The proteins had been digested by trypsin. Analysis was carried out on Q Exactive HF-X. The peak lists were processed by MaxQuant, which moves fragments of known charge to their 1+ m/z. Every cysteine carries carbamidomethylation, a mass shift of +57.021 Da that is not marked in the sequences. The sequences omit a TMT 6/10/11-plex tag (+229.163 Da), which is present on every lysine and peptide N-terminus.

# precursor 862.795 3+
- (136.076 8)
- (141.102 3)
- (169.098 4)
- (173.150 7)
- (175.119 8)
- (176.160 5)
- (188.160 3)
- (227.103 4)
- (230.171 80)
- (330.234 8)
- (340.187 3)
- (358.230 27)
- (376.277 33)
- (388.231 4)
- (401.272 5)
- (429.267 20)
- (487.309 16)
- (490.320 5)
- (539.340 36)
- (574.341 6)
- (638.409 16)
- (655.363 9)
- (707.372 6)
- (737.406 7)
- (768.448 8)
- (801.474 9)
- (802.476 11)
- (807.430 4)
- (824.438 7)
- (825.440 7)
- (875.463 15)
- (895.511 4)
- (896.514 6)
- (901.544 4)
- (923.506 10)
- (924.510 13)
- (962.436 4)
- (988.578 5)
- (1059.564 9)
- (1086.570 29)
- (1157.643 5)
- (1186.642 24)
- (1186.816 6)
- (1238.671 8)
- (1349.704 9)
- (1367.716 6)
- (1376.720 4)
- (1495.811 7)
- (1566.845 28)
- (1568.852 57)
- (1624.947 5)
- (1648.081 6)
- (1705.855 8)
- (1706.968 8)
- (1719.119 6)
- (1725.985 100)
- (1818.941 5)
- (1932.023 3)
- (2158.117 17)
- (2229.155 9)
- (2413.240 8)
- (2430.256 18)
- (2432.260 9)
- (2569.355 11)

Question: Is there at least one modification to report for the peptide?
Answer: The answer is no.

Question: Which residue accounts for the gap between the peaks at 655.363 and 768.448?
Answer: The residue matching the gap of 113.085 is leucine or isoleucine (L/I), residue mass 113.084.

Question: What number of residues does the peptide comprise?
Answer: 20 residues long.

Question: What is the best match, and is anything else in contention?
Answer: QAPEILGSANGKTPSCEVNR
Confidence: firm, 99%

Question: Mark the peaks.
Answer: 175.12 is y1 | 388.23 is y3 | 962.44 is y8 | 1376.72 is y10 | 1705.86 is y14 | 1818.94 is y15 | 1932.02 is y16 | 2158.12 is y18 | 2229.16 is y19 | 358.23 is b1 | 429.27 is b2 | 655.36 is b4 | 768.45 is b5 | 1624.95 is b12 | 1725.99 is b13 | 330.23 is a1 | 401.27 is a2 | 340.19 is internal-PEI | 230.17 is tag ion

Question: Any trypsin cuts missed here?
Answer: 1 skipped, after K12.